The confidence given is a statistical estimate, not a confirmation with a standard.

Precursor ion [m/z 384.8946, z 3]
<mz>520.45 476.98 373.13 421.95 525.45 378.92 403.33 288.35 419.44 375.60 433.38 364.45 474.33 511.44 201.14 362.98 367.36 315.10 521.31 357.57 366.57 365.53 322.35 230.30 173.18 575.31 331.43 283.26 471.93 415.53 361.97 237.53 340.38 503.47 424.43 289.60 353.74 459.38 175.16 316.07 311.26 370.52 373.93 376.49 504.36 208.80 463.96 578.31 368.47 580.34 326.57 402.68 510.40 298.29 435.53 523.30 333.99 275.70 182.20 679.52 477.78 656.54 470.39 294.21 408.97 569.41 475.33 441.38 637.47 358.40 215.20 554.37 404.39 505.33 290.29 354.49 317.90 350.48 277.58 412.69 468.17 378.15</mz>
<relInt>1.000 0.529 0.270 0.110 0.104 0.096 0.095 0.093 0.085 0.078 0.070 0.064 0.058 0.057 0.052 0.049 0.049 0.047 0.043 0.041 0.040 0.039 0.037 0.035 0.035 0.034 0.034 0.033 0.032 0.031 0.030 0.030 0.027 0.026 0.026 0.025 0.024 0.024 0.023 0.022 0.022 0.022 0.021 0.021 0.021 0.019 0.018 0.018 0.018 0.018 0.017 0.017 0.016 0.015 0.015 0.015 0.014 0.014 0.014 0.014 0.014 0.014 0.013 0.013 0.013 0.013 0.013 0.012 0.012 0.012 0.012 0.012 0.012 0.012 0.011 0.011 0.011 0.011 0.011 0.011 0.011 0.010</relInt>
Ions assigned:
* 175.16 = y1 +R
* 403.33 = y3 +DL
* 474.33 = y4 +A
* 575.31 = y5 +T
* 520.45 = y9++
* 364.45 = b3 +LLH
* 288.35 = y2 or y5++
* 378.92 = precursor-H2O+++
* 404.39 = y3 13C
* 475.33 = y4 13C
First choice: LLHLTTADLR, 99%
Mods: none
Theoretical neutral mass: 1151.6663 Da
Error: -3.7 ppm
Bonds covered: 6 of 9
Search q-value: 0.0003
Residues the ladder does not order: L2-H3, L4-T5, D8-L9

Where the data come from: The sample material stems from Magallana gigas. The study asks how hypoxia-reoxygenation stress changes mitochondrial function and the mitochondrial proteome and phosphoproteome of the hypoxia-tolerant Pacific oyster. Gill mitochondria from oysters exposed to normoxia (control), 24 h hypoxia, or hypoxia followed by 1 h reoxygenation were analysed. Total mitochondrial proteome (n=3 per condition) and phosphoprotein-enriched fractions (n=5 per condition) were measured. Gill mitochondria isolated; total proteins separated by 1D PAGE and in-gel trypsin digested (LTQ Orbitrap Classic), or phosphoproteins enriched with Pro-Q Diamond, short 1D PAGE cleanup, in-gel digestion, StageTips; C18 nanoLC, data-dependent CID MS/MS on LTQ Orbitrap Velos. Sample conditions: material: gill mitochondria; extract: phosphoprotein-enriched mitochondrial proteins. The enzyme used for digestion was trypsin. Fragmented using CID. The fragment scans are low resolution (about ±0.5 m/z).